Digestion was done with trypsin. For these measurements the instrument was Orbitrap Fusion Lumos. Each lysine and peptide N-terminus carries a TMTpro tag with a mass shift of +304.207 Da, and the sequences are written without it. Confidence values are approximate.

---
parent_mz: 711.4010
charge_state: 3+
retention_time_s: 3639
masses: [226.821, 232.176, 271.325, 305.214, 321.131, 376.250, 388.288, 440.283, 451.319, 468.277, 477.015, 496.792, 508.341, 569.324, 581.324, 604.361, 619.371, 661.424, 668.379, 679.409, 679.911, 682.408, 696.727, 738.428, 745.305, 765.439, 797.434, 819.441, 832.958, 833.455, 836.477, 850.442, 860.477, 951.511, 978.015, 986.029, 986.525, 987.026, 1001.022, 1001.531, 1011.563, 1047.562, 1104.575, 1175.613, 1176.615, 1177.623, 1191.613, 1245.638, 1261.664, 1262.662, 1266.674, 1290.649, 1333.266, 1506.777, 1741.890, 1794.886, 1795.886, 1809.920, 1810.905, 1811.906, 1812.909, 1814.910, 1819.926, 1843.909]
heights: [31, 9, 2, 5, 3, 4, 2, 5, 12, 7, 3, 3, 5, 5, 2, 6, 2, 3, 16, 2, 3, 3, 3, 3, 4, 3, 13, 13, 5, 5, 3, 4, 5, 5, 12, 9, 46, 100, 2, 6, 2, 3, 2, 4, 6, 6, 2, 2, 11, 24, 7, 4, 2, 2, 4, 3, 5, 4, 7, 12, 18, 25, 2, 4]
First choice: YTIDLTERAEQGK
ID confidence: 0.99
Modified residues: only the fixed ones; Molecular formula: C81[13C]14H156N20[15N]4O30; Precursor error: +1.9 ppm; Share of listed intensity explained: 17%; Bonds covered: 10 of 12; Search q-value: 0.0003; Order not shown by the fragments: L5-T6, E10-Q11
Peak labels: whole tag 305.214 | a1 440.283 | y1 451.319 | b1 468.277 | y6^2 496.792 | y2 508.341 | b2 569.324 | y3-NH3 619.371 | y9^2 668.379 | b3 682.408 | y4 765.439 | b4 797.434 | y12^2 832.958 | y12^2 13C 833.455 | y5 836.477 | b6 1011.563
Probably co-isolated: AIDQAGIQFR [z=2] - b3 604.361 | y7 819.441 | b6 860.477 | y9 1047.562